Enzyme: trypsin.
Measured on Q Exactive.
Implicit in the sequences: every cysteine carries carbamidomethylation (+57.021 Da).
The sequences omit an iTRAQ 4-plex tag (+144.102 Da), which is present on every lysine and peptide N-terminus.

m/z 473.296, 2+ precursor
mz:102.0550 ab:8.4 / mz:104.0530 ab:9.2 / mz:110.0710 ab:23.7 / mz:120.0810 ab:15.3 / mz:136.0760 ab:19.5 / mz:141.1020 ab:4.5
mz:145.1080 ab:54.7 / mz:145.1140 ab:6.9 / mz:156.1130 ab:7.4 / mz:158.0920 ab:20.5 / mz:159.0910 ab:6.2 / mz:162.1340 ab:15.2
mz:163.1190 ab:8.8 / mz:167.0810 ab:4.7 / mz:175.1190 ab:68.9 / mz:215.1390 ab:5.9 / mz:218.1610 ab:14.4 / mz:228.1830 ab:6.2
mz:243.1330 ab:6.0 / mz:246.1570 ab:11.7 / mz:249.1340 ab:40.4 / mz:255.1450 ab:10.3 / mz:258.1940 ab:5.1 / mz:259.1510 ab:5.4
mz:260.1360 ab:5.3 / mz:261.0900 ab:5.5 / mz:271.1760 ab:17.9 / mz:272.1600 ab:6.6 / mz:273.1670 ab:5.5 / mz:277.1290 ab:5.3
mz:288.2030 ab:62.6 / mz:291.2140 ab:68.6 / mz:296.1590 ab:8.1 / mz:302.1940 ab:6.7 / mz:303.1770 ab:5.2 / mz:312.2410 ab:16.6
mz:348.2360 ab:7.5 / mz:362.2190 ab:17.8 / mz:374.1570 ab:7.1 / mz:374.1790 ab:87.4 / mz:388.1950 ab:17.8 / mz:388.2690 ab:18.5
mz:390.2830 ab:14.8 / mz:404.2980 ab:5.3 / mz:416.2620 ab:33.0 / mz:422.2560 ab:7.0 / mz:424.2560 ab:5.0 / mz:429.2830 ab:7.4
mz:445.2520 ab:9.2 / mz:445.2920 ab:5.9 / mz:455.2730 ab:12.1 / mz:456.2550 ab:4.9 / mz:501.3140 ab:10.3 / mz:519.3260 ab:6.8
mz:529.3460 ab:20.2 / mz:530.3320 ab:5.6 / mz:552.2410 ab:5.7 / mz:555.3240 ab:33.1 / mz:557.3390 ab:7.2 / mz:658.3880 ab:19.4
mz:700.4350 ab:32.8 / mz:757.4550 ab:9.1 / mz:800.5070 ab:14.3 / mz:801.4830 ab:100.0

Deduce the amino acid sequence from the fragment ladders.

Given a precursor m/z of 473.296 and a charge of 2+, the neutral mass equals 944.577 Da.

y ladder, read from the C-terminal end, beginning with water plus a proton (19.018):
y1 175.1190: +156.1012 = R
y2 288.2030: +113.0840 = L/I
y4 530.3320: +242.1290 = a gap that could be E + L/I
y6 700.4350: +170.1030 = a gap that could be A + V, or G + L/I
Delta (MH+ - last y): 245.15 = T with the terminal +144.10

From the N-terminus, the b series, with one proton (1.007) as its origin:
b1 246.1570: +245.1497 = T with the terminal +144.10
b2 303.1770: +57.0200 = G
b3 416.2620: +113.0850 = L/I
b4 529.3460: +113.0840 = L/I
b5 658.3880: +129.0420 = E
MH+ - H2O - last b ion: 269.19 = a gap that could be L/I + R

Peptide: TGLLELR | calculated mass: 944.578 Da. The mass differences alone cannot distinguish L from I.

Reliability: confident, 98%
Ions assigned: imm(E) = 102.0550; intact tag = 145.1080; y1-NH3 = 158.0920; y1 = 175.1190; a1 = 218.1610; b1 = 246.1570; y2-NH3 = 271.1760; y2 = 288.2030; b2 = 303.1770; a3 = 388.2690; b3 = 416.2620; b4 = 529.3460; y4 = 530.3320; b5 = 658.3880; y6 = 700.4350